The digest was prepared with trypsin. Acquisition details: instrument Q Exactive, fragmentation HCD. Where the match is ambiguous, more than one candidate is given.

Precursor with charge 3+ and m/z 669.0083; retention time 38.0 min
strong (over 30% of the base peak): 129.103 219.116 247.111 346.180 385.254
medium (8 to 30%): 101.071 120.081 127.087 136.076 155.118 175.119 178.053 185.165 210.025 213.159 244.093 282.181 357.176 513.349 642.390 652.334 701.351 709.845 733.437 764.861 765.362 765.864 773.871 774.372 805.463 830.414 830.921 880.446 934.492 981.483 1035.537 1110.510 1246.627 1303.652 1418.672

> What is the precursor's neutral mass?
Taking the proton mass 1.00728 off the m/z and then multiplying by 3 gives 2004.003 Da.

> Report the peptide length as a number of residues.
It contains 17 residues.

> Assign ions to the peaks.
175.119 is y1; 385.254 is y3; 513.349 is y4; 642.390 is y5; 805.463 is y6; 934.492 is y7; 1035.537 is y8; 1246.627 is y10; 1303.652 is y11; 652.334 is y11(2+); 1418.672 is y12; 709.845 is y12(2+); 773.871 is y13(2+); 830.414 is y14(2+); 247.111 is b2; 346.180 is b3; 764.861 is y13-H2O(2+); 765.362 is y13-NH3(2+); 282.181 is b3-CH4SO; 219.116 is a2; 185.165 is int. VI-CO; 213.159 is int. VI; 244.093 is int. QD; 357.176 is int. IQD; 101.071 is imm. Q; 136.076 is imm. Y; 765.864 is y13-NH3(2+) iso1; 774.372 is y13(2+) iso1

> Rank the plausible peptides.
M(ox)VVIQDGPNTEYEKPLR
Certainty: very strong
Close rivals: -

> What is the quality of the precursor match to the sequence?
From the calculated m/z, 669.0068, an error of +2.2 ppm follows.